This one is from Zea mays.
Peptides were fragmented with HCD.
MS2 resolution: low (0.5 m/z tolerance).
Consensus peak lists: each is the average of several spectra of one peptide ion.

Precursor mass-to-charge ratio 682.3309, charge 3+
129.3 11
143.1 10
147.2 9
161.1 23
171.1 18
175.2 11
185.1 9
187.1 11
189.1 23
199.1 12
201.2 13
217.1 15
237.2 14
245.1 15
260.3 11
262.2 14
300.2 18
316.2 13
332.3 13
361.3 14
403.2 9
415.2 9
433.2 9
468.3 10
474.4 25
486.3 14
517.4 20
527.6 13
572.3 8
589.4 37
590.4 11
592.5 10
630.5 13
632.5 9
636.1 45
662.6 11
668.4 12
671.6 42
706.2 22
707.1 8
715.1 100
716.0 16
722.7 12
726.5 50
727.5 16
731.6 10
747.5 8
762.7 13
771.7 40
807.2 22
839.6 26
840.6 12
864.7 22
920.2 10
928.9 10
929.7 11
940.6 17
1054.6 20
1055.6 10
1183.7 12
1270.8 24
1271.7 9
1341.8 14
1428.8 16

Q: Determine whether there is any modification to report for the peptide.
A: No modification to report.

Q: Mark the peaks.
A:
161.1,a2
171.1,b2-H2O
175.2,y1
189.1,b2
262.2,y2
300.2,b3-H2O
361.3,y3
415.2,b4-H2O
433.2,b4
474.4,y4
486.3,b5-H2O
589.4,y5
590.4,y5 M+1
592.5,y10++
636.1,y11++
671.6,y12++
715.1,y13++
726.5,y6
727.5,y6 M+1
747.5,a8
771.7,y14++
807.2,y15++
839.6,y7
840.6,y7 M+1
864.7,y16++
928.9,y17++
940.6,y8
1054.6,y9
1055.6,y9 M+1
1183.7,y10
1270.8,y11
1271.7,y11 M+1
1341.8,y12
1428.8,y13

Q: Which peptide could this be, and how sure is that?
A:
#1 TSEDALSASENTLHDIVSR, probability 99%

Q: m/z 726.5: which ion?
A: It is y6 at m/z 726.5: the last 6 residues (HDIVSR), charge 1+.

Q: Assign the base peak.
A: The peak at m/z 715.1 belongs to y13++, i.e. the last 13 residues (SASENTLHDIVSR), charge 2+.

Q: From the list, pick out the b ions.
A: b2 and b4.